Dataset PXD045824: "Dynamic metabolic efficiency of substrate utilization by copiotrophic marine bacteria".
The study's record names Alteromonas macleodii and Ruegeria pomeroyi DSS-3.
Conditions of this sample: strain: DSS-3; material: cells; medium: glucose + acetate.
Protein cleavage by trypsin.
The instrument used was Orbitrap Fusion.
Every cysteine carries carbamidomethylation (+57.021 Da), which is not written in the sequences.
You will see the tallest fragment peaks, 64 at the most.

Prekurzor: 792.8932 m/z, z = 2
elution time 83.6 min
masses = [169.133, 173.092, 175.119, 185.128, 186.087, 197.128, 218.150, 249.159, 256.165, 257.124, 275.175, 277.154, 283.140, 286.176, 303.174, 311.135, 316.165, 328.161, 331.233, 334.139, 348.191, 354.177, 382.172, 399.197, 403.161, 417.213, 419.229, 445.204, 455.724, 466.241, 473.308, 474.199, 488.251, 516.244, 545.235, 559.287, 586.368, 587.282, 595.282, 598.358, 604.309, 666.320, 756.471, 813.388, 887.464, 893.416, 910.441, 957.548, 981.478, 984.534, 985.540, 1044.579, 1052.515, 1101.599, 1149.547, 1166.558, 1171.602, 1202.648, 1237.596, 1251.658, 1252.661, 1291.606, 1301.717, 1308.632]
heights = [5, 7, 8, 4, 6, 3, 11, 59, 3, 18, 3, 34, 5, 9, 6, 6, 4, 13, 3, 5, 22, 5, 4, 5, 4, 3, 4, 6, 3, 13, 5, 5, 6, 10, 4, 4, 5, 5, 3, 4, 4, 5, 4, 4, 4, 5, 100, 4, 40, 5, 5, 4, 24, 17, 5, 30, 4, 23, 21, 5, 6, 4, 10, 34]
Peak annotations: y1 +R 175.12; y3 +GA 303.17; y4 +Y 466.24; y5 +E 595.28; y6 +A 666.32; y7 +F 813.39; y8 +P 910.44; y8^2+ 455.72; y9 +A 981.48; y10 +A 1052.52; y11 +N 1166.56; y12 +A 1237.60; y13 +A 1308.63; b2 +YI 277.15; b3 +A 348.19; b4 +A 419.23; b6 +NA 604.31; y8-NH3 893.42; y13-NH3 1291.61; b5-NH3 516.24; b6-NH3 587.28; a2 249.16; int IA 185.13; int AN 186.09; int IAA 256.17; int AAN 257.12; int APF 316.17; int AANA 328.16; int NAAP 354.18; int PFAE 445.20
Best candidate: YIAANAAPFAEYGAR (99%)
Mods: none
Elemental formula: C73H105N19O21
Protein: DUF1330 domain-containing protein (SPO1310a, V5UZ10)
Protein positions: 21-35
Precursor neutral mass: 1583.772 Da
Residues whose order the peaks leave open: Y1-I2, G13-A14